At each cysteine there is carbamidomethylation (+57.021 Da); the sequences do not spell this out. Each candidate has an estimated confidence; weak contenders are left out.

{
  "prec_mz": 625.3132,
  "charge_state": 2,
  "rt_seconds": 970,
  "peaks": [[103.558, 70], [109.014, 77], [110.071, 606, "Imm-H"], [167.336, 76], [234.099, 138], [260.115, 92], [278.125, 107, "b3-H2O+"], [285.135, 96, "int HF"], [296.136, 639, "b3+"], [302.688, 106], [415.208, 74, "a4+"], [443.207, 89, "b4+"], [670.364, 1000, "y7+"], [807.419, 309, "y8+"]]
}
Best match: GTHFHPGANVGR
Estimated confidence: probable, 90%
Other candidates: nothing close
Formula: C54H80N20O15 | Precursor error: +0.5 ppm | Share of listed intensity explained: 84% | Cleavages seen: 3 of 11 | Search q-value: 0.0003 | Precursor neutral mass: 1248.612 Da

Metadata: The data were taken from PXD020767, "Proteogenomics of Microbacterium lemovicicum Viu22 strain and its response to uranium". Source organism: Microbacterium sp. LEw-1055. Sample details: strain: Viu22. The proteins were cleaved with trypsin. Recorded on Q Exactive HF.